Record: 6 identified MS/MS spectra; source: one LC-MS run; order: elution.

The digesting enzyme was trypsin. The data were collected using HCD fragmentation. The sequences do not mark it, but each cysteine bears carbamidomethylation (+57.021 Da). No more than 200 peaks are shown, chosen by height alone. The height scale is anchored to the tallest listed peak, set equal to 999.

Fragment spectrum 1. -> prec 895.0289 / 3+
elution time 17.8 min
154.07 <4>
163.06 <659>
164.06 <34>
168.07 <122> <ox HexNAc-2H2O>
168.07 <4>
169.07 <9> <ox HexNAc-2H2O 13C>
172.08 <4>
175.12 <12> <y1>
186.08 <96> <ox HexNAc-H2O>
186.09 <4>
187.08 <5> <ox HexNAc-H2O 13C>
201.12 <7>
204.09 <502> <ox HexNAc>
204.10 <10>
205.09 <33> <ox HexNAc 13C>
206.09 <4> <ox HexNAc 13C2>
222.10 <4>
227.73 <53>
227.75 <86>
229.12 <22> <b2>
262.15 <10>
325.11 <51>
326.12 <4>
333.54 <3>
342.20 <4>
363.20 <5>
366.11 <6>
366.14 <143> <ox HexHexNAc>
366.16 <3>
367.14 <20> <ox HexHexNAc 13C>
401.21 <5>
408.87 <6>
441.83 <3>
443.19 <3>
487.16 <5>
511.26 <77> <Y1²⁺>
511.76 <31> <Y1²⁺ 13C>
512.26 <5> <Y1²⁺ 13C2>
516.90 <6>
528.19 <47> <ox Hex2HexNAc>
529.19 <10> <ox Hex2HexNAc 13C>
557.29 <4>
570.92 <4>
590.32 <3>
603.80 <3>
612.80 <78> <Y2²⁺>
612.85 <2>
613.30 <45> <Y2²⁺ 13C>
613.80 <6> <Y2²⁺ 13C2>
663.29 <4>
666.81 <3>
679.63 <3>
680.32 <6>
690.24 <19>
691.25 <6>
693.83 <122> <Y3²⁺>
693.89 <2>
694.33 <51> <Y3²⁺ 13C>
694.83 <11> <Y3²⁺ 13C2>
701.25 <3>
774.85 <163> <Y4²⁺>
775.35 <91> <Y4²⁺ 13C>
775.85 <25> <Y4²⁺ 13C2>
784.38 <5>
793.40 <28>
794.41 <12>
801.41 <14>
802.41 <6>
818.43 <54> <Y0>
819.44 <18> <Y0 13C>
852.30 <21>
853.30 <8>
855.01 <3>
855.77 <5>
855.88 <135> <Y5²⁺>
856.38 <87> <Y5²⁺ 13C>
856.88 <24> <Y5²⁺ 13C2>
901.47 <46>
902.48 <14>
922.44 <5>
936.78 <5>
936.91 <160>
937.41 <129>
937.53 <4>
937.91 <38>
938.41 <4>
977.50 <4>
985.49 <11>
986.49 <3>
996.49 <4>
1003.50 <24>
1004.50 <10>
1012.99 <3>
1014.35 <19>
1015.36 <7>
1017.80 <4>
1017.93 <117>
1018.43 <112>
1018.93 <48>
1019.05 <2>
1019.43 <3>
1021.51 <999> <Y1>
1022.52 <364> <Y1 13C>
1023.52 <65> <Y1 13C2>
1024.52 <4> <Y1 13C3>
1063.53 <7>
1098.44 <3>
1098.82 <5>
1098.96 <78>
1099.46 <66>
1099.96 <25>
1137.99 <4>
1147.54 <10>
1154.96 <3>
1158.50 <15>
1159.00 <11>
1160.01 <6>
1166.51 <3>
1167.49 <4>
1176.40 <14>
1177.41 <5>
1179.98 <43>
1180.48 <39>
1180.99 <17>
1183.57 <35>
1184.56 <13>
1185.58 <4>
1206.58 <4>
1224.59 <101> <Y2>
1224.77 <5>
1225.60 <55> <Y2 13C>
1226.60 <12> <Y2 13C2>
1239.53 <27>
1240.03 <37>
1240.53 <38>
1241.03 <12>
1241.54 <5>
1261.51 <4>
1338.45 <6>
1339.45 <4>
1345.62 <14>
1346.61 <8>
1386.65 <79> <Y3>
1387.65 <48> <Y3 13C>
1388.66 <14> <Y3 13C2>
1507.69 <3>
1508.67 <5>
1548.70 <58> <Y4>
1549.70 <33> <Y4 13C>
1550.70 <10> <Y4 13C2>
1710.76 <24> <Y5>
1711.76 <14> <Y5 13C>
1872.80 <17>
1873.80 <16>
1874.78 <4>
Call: VELN(HexNAc2Hex9)TSR (fairly confident, 90%)
Modifications: an N-glycan of composition HexNAc2Hex9 on N4
Elemental formula: C103H175N13O68

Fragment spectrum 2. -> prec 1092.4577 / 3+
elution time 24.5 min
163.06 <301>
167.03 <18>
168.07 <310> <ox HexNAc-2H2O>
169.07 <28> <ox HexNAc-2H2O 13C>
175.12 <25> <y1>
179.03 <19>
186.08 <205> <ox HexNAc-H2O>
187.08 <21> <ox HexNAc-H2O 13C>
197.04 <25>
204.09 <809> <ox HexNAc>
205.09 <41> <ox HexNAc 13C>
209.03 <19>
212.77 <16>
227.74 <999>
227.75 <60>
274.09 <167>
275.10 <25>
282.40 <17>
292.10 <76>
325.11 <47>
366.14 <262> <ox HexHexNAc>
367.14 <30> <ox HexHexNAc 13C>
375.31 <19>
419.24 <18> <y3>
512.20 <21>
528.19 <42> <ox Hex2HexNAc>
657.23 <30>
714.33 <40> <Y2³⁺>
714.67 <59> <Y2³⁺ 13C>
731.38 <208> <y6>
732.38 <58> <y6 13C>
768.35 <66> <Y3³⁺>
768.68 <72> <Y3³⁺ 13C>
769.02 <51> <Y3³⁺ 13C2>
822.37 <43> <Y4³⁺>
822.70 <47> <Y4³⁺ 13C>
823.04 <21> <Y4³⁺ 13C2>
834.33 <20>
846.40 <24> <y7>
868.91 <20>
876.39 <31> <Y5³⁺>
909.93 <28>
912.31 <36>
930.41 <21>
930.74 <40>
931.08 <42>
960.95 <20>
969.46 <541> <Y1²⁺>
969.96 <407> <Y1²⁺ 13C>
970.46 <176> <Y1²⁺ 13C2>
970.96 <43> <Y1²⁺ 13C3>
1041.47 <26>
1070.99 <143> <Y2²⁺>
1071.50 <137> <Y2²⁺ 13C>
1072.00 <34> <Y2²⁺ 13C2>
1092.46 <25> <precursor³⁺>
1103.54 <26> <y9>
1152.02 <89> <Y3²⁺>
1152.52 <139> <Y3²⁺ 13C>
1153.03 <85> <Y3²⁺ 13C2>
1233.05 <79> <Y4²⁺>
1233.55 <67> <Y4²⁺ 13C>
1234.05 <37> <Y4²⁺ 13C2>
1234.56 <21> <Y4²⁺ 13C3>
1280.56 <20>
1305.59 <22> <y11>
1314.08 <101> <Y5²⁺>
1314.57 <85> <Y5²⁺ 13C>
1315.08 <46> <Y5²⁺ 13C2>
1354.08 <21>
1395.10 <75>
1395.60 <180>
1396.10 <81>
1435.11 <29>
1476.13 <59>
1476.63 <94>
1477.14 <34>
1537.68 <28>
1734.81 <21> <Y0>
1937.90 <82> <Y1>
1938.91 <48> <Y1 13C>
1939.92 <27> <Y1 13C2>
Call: INTTSDEKDPTNPFR, glycosylated (about 1541 Da of glycan, composition uncertain) (fairly confident, 90%)

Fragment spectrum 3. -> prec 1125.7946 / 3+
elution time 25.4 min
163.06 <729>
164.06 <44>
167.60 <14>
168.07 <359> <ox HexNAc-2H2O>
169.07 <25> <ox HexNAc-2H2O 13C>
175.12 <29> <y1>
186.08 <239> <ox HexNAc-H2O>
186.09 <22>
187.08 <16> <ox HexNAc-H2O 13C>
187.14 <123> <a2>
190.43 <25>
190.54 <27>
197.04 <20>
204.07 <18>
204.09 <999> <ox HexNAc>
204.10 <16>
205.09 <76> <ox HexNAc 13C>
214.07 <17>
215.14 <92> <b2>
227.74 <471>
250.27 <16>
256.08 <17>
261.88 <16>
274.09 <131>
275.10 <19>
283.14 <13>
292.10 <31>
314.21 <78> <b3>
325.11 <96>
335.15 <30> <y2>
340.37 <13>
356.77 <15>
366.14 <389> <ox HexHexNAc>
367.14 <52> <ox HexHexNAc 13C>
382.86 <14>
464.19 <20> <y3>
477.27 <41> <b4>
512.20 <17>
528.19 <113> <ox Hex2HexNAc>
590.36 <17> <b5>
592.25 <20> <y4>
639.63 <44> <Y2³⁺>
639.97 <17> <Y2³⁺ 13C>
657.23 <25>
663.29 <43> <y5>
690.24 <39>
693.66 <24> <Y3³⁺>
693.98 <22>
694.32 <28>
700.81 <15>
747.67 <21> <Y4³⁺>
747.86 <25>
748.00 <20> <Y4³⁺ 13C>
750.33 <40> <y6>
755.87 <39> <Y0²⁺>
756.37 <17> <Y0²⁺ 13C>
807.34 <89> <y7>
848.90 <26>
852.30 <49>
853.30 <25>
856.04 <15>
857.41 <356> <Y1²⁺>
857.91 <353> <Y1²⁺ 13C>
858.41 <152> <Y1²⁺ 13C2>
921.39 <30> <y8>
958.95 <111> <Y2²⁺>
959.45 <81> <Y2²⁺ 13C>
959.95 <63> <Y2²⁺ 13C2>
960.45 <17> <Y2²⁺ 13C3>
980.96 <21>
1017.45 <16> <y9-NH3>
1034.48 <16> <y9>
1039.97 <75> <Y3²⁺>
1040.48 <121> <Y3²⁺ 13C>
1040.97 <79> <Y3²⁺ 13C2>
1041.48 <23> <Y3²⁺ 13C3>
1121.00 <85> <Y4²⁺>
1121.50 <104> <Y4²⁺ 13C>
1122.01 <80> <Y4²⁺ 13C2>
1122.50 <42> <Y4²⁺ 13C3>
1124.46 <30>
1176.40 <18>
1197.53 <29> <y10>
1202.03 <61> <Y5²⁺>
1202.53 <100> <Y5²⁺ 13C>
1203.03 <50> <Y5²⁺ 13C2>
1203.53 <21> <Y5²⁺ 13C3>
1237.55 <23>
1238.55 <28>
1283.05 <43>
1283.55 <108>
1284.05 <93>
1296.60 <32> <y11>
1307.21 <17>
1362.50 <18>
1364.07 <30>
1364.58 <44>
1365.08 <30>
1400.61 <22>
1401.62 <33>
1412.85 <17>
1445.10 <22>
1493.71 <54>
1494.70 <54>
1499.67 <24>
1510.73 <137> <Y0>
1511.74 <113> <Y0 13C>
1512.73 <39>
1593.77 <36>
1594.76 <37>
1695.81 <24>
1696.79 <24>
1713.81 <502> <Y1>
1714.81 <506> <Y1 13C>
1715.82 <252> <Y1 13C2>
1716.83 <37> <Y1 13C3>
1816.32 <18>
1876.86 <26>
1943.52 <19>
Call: TIVYLNGSAQECR with an N-glycan of about 1865 Da, composition not settled (fairly confident, 90%)

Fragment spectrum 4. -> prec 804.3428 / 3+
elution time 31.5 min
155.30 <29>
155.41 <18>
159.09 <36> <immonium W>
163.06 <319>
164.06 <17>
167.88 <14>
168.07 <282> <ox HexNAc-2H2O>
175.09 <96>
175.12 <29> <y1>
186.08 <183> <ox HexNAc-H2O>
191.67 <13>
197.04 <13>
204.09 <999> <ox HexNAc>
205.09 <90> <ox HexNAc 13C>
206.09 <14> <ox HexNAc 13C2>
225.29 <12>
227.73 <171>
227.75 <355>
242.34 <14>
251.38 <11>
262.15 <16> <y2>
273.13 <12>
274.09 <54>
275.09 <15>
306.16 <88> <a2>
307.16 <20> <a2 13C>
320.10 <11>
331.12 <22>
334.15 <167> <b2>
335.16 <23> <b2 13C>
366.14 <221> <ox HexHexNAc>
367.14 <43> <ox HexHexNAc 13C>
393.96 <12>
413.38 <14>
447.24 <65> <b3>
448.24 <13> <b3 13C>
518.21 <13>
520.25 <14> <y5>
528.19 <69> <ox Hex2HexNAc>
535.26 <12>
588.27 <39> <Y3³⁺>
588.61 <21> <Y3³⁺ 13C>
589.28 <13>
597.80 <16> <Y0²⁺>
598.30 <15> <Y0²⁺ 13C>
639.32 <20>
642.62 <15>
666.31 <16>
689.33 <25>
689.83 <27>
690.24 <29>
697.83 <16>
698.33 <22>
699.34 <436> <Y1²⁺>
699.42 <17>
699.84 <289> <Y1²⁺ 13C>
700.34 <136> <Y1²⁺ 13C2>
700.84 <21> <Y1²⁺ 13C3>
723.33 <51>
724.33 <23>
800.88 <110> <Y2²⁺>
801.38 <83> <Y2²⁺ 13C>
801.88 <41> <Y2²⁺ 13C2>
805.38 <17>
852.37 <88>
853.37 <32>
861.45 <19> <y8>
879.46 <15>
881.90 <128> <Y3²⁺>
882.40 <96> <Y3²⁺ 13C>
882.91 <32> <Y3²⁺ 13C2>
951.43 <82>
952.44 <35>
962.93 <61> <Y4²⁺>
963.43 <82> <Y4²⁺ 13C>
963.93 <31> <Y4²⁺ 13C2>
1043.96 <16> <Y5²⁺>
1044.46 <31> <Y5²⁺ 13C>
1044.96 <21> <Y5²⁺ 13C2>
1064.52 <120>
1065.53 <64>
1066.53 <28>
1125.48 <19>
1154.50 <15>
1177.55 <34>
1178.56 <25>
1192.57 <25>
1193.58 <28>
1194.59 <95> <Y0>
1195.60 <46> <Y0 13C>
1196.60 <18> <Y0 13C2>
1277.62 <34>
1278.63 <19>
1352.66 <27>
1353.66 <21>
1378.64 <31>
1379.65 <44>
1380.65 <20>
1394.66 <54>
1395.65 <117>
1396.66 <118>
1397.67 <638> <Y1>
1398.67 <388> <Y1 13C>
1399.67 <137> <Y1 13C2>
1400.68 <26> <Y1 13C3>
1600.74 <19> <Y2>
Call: FWLVEGN(HexNAc2Hex5)SSR (fairly confident, 90%)
Modifications: an N-glycan of composition HexNAc2Hex5 on N7
Elemental formula: C100H155N17O51

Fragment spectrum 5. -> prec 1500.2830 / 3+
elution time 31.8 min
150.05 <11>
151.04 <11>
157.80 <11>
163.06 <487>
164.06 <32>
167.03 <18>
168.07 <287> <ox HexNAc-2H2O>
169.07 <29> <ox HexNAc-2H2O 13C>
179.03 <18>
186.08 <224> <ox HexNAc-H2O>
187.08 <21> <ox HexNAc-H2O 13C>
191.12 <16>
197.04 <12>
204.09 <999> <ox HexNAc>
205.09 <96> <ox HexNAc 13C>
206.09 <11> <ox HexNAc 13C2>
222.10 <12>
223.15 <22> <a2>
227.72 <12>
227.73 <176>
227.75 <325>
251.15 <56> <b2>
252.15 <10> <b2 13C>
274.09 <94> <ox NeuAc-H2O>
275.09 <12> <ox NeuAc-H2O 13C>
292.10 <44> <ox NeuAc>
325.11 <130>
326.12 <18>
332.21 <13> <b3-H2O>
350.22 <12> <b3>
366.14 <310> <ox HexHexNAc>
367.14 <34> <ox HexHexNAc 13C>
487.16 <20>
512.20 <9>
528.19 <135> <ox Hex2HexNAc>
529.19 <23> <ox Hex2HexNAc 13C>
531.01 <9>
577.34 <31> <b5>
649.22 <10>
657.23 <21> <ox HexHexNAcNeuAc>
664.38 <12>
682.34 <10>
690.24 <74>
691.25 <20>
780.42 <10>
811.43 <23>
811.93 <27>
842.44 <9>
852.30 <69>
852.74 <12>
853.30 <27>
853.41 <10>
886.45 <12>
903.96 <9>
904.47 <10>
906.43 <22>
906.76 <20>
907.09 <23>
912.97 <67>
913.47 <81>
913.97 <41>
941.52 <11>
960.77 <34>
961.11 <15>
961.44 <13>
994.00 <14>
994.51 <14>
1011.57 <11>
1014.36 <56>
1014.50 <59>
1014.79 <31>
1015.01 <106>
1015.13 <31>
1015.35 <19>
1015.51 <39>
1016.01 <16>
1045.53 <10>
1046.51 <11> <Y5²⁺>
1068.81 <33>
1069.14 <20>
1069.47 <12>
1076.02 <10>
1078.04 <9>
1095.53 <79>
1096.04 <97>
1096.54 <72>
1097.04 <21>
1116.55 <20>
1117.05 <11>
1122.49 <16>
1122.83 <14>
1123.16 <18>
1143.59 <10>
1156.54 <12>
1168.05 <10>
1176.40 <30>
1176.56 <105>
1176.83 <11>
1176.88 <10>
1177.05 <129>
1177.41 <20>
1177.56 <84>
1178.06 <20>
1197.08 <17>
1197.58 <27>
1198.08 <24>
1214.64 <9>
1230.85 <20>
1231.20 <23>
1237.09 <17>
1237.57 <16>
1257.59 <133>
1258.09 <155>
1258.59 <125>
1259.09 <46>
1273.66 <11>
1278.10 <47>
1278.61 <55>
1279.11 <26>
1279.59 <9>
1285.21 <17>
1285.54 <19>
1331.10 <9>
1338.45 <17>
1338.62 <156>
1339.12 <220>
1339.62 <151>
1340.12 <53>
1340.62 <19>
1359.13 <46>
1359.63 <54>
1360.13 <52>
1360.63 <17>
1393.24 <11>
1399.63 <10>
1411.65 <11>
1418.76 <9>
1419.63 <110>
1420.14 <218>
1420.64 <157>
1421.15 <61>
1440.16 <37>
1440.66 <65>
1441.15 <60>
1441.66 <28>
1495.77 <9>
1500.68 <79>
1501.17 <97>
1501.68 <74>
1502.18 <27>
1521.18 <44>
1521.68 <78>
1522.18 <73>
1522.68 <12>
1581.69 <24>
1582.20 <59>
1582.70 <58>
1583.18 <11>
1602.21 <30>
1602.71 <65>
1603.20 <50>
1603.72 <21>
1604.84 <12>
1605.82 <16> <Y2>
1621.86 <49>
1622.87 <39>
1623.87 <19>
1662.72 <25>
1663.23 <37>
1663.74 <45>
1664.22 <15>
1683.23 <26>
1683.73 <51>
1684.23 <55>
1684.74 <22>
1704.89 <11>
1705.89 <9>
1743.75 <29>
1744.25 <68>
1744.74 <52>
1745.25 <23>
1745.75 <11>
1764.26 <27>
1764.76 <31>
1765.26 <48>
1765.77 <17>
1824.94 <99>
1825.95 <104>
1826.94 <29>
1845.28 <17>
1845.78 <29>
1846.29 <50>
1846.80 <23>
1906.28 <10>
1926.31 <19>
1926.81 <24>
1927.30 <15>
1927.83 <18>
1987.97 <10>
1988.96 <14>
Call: IHVNLTVFEK with an N-glycan of about 3298 Da, composition not settled, taking the precursor as the M+1 isotope peak (fairly confident, 90%)

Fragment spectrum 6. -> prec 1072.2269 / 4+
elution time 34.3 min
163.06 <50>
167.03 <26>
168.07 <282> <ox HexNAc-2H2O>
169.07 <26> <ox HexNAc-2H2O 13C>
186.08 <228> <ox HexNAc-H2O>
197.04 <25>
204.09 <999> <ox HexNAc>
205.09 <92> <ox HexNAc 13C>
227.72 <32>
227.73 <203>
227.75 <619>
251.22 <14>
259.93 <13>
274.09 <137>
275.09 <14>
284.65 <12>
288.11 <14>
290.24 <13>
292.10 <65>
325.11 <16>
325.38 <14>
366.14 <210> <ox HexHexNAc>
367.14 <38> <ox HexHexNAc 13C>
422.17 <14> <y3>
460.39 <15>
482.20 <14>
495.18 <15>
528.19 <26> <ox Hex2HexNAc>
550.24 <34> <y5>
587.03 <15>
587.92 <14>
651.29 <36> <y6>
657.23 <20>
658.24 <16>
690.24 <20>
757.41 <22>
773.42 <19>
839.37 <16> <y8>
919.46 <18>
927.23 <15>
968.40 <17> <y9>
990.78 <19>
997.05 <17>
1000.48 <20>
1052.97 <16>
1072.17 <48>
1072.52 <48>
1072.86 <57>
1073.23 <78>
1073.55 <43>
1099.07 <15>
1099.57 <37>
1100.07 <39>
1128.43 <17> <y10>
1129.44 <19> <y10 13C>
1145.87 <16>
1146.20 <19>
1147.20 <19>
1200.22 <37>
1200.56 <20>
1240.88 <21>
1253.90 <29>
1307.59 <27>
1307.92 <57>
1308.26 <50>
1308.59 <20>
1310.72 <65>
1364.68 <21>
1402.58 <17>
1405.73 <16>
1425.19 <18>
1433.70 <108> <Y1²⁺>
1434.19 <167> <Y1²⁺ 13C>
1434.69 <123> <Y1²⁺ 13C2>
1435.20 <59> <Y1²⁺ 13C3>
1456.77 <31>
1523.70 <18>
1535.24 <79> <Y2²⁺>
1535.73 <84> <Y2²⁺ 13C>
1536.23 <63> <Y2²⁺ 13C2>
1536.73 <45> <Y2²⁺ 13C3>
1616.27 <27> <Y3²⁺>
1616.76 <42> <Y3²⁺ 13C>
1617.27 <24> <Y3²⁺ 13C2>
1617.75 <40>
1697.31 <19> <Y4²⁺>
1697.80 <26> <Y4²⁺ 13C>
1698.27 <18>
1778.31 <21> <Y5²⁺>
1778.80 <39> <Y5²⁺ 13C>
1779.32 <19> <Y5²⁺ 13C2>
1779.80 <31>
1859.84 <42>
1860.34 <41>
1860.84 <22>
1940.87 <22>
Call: WLNRPQNISILTVCESTTGACSR, glycosylated (about 1623 Da of glycan, composition uncertain) (fairly confident, 90%)